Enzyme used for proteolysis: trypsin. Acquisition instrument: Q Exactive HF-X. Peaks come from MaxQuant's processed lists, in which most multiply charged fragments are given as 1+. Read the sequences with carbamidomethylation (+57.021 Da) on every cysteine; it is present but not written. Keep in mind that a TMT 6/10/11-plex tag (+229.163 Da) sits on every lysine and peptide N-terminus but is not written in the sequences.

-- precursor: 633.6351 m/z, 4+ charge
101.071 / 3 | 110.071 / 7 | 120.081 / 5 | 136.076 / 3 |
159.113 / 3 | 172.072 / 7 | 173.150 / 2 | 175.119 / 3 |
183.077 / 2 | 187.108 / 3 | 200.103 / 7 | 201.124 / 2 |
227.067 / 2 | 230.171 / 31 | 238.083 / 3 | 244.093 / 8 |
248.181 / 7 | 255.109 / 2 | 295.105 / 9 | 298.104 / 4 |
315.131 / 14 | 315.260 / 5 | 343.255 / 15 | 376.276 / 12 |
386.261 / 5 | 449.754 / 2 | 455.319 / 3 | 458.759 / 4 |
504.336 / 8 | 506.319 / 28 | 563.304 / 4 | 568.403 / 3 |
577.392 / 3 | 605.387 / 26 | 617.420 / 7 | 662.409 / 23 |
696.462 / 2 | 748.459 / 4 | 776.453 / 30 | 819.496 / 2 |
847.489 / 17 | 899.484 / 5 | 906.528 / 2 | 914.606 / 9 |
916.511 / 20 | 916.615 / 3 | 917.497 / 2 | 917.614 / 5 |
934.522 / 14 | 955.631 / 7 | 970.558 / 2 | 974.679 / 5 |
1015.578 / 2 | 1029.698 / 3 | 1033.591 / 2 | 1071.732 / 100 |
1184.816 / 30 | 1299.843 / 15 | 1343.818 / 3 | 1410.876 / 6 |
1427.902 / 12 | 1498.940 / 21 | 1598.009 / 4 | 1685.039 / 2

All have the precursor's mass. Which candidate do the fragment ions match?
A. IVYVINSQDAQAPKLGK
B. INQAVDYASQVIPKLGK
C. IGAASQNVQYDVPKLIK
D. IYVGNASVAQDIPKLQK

IYVGNASVAQDIPKLQK (D). Matches among the b and y ions: 4 for A, 2 for B, 3 for C and 19 for D.

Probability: 0.99
Annotated peaks: 376.28 is y1 +K | 504.34 is y2 +Q | 617.42 is y3 +L | 974.68 is y4 +K | 1071.73 is y5 +P | 1184.82 is y6 +I | 1299.84 is y7 +D | 1427.90 is y8 +Q | 1498.94 is y9 +A | 1598.01 is y10 +V | 1685.04 is y11 +S | 343.26 is b1 +I | 506.32 is b2 +Y | 605.39 is b3 +V | 662.41 is b4 +G | 776.45 is b5 +N | 847.49 is b6 +A | 934.52 is b7 +S | 1033.59 is b8 +V | 1410.88 is y8-NH3 | 916.51 is b7-H2O | 917.50 is b7-NH3 | 1015.58 is b8-H2O | 315.26 is a1 | 577.39 is a3 | 748.46 is a5 | 819.50 is a6 | 906.53 is a7 | 159.11 is int. SV-CO | 172.07 is int. GN | 187.11 is int. SV | 200.10 is int. AQ | 244.09 is int. QD | 315.13 is int. AQD | 455.32 is int. PK | 568.40 is int. IPK | 696.46 is int. PKLQ | 101.07 is immonium Q | 136.08 is immonium Y | 230.17 is cleaved tag